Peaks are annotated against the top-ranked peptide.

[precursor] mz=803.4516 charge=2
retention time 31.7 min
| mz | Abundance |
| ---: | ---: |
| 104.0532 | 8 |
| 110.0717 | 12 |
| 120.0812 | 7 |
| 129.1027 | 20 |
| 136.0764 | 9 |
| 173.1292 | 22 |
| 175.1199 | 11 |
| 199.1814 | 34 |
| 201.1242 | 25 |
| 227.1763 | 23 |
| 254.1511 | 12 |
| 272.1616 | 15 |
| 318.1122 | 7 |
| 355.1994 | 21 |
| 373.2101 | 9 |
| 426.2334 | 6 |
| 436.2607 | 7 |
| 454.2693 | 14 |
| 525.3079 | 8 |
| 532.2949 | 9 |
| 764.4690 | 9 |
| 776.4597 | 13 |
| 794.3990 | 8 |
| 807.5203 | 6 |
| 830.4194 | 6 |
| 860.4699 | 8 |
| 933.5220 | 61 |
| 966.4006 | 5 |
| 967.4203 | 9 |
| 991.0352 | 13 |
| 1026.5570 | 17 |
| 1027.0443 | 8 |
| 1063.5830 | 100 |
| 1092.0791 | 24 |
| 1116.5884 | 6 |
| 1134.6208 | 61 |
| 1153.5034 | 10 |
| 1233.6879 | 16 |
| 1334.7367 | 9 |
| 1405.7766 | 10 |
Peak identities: y1 = 175.1199, y6 = 764.4690, y9 = 1063.5830, y9++ = 532.2949, y10 = 1134.6208, y11 = 1233.6879, y12 = 1334.7367, y13 = 1405.7766, b2 = 201.1242, b3 = 272.1616, b4 = 373.2101, b3-H2O = 254.1511, b4-H2O = 355.1994, b5-H2O = 454.2693, b6-H2O = 525.3079, a2 = 173.1292, internal LI-CO = 199.1814, internal LI = 227.1763, immonium Y = 136.0764
Candidate peptides:
#1 TVATVAPSDYTVLIR (confidence 0.99)
Formula: C72H120N18O23
Monoisotopic mass: 1604.8774 Da
Bonds covered: 7 of 14
Source protein: Sigma-54 dependent transcriptional regulator/response regulator (DVU_0946, Q72DI3)
Protein's organism: Nitratidesulfovibrio vulgaris

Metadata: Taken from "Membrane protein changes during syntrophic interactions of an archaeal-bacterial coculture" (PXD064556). The study's record names Nitratidesulfovibrio vulgaris str. Hildenborough and Methanococcus maripaludis S2. The sample: material: whole cells; medium: CCMA medium, anaerobic, 37 °C; time: stationary phase. For digestion, trypsin was used. The instrument was Orbitrap Exploris 480, and the fragmentation method was HCD.